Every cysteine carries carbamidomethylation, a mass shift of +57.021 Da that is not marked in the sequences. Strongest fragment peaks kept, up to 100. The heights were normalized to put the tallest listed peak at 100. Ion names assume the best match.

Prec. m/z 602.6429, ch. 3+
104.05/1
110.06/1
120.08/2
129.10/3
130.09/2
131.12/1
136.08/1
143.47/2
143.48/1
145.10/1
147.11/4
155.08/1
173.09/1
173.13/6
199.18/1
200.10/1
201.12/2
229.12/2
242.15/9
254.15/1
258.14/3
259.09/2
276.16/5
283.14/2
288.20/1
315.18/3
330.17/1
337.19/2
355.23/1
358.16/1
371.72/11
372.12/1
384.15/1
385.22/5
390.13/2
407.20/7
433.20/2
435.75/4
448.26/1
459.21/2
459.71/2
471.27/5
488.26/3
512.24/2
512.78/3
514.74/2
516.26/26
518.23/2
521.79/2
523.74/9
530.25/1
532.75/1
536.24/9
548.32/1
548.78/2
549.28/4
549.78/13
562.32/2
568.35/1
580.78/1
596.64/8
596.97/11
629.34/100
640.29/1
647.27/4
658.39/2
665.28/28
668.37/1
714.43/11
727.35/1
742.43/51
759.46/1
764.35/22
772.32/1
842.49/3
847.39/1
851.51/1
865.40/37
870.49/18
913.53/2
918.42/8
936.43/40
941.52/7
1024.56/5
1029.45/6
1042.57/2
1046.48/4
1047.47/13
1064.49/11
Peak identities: y1 +K (147.11); y2 +E (276.16); y3 +M (407.20); y4 +E (536.24); y5 +E (665.28); y6 +V (764.35); y7 +T (865.40); y7++ (433.20); y8 +A (936.43); y9 +Q (1064.49); y9++ (532.75); b3 +REV (385.22); b4 +M (516.26); b5 +L (629.34); b5++ (315.18); b6 +L (742.43); b6++ (371.72); b7 +Q (870.49); b7++ (435.75); b8 +A (941.52); b8++ (471.27); b9 +T (1042.57); b9++ (521.79); y1-H2O (129.10); y1-NH3 (130.09); y2-H2O (258.14); y4-H2O (518.23); y5-H2O (647.27); y7-H2O (847.39); y8-H2O (918.42); y8-H2O++ (459.71); y9-H2O (1046.48); y9-NH3 (1047.47); y9-H2O++ (523.74); y10-NH3++ (580.78); b9-H2O (1024.56); b9-H2O++ (512.78); b10-H2O++ (562.32); a4 (488.26); a6 (714.43); a7 (842.49); a8 (913.53); prec-H2O+++ (596.64); prec-NH3+++ (596.97); internal AT-CO (145.10); internal AT-H2O (155.08); internal AT (173.09); internal TV-CO (173.13); internal QA (200.10); internal TV (201.12); internal EV (229.12); internal LQ (242.15); internal EE (259.09); internal TVE (330.17); internal LLQ (355.23); internal VEE (358.16); internal EEM-H2O (372.12); internal EEM (390.13); internal TVEE (459.21)
Putative peptide: REVMLLQATVEEMEK, probability 99%
Mods: none; Molecular formula: C76H132N20O26S2; Calculated mass: 1804.9063 Da; Source protein: Mitotic chromosome and X-chromosome-associated protein mix-1 (mix-1, Q09591); Neutral mass: 1804.907 Da

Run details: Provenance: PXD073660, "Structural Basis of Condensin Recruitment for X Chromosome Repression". The sample was prepared from Caenorhabditis elegans. Sample conditions: treatment: BS3 cross-linking; dose: 0.5 mM BS3; extract: in-gel trypsin digest of cross-linked bands. The proteins underwent trypsin digestion. Run on Orbitrap Ascend.